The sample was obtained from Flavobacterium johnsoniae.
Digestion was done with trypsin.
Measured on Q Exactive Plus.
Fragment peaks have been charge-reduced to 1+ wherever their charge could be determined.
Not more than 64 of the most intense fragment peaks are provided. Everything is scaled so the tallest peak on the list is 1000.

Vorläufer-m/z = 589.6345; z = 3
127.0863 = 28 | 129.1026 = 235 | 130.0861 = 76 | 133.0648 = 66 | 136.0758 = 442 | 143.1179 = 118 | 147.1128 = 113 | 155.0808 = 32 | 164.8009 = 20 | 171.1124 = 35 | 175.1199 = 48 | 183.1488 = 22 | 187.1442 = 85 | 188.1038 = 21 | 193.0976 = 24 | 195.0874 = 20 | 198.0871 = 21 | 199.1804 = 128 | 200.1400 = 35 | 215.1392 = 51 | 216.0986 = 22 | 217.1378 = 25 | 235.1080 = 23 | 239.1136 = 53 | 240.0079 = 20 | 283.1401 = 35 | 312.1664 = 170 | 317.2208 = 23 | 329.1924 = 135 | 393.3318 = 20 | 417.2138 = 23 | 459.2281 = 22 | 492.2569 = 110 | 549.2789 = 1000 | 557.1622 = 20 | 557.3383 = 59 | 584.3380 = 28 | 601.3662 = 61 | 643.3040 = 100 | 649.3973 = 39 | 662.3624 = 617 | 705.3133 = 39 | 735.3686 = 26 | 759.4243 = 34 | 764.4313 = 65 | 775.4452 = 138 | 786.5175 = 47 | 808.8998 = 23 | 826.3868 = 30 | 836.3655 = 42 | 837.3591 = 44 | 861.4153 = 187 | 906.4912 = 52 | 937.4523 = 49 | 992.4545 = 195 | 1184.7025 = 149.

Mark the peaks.
127.0863: PG-CO internal | 129.1026: a2 | 136.0758: imm(Y) | 143.1179: LG-CO internal | 155.0808: PG internal | 171.1124: LG internal | 175.1199: y1 | 312.1664: y3-NH3 | 329.1924: y3 | 492.2569: y4 | 549.2789: y5 | 643.3040: b6 | 662.3624: y6 | 775.4452: y7 | 861.4153: b8 | 906.4912: y8 | 992.4545: b9

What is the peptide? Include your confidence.
GVKENDFAMILGYPGR
Match probability: 99%

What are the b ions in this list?
b6, b8 and b9.

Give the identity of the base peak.
The annotation at m/z 549.2789 is y5, which stands for the last 5 residues (GYPGR), charge 1+.

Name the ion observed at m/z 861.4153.
m/z 861.4153 corresponds to b8, i.e. the first 8 residues (GVKENDFA), charge 1+.